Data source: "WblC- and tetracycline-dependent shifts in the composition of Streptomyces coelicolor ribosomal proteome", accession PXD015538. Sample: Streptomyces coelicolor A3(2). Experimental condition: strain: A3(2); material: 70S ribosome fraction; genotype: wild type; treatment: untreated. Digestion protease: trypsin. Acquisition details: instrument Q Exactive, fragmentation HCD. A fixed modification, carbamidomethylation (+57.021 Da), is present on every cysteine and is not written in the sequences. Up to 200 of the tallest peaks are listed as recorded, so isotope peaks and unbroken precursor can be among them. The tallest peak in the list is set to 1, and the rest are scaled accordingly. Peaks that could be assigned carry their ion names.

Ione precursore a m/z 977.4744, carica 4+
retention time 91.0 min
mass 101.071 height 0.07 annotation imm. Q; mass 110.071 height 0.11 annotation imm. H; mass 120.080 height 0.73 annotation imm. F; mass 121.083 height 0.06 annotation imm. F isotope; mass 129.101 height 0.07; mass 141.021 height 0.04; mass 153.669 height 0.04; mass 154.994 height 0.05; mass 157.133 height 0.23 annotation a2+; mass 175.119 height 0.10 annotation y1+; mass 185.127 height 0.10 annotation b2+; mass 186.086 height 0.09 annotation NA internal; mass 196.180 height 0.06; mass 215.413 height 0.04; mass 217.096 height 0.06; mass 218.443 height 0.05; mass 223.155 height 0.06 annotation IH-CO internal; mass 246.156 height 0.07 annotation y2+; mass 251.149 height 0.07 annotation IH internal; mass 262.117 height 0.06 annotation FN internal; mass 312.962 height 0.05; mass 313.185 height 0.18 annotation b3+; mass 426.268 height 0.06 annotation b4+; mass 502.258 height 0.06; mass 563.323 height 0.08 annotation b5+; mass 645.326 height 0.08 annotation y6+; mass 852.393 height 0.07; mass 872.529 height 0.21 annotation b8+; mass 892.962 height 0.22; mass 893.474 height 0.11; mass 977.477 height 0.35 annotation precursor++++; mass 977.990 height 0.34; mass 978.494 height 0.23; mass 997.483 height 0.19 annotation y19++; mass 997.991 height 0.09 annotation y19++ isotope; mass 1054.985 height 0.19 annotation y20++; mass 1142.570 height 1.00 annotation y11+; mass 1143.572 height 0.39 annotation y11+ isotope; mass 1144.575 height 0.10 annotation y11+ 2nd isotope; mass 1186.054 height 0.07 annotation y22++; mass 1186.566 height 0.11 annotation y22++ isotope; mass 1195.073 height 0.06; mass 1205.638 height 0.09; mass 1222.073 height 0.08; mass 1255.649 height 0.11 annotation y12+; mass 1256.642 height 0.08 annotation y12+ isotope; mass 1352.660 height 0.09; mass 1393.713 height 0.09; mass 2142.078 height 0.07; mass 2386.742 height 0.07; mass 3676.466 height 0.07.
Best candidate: AIQIHPLVCTAFNADFDGDQMAVHLPLSAEAQAEAR
Probability correct: 90%
Mods: only the fixed ones
Chemical formula: C170H264N48O54S2
Mass error: -3.7 ppm
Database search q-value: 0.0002
Organism: Streptomyces coelicolor
Neutral mass: 3905.868 Da
Stretches of unproven order: A1-I2, P6-V8, C9-A14, D15-F16, G18-H24, P26-E30, A31-E34